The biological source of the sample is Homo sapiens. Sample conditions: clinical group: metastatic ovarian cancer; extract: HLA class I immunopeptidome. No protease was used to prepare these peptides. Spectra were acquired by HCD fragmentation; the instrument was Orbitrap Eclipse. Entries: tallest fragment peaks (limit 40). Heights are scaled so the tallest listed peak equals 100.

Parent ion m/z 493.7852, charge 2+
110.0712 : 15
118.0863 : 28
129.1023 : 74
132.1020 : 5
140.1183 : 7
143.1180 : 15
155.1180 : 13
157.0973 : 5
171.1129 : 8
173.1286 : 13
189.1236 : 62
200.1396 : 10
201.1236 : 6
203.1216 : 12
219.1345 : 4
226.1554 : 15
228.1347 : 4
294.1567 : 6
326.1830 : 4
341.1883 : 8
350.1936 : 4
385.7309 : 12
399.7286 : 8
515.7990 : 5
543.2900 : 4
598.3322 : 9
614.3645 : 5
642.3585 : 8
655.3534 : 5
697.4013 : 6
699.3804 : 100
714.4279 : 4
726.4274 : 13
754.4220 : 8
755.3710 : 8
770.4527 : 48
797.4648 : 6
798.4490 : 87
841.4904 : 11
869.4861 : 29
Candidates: {"TPRSTVGVAV": 0.99}
Elemental formula: C42H75N13O14
Calculated mass: 985.5556 Da
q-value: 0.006
Taxon: Homo sapiens
Neutral mass: 985.556 Da
Annotation: y1 (118.0863), int VG-CO (129.1023), int VG (157.0973), a2 (171.1129), int TV-CO (173.1286), y2 (189.1236), int TV (201.1236), int GVA (228.1347), b7-H2O++ (341.1883), b7++ (350.1936), y8-H2O++ (385.7309), b8++ (399.7286), b5 (543.2900), int PRSTVG (598.3322), a6 (614.3645), b6 (642.3585), b7 (699.3804), y8-H2O (770.4527), b8 (798.4490), a9 (841.4904), b9 (869.4861)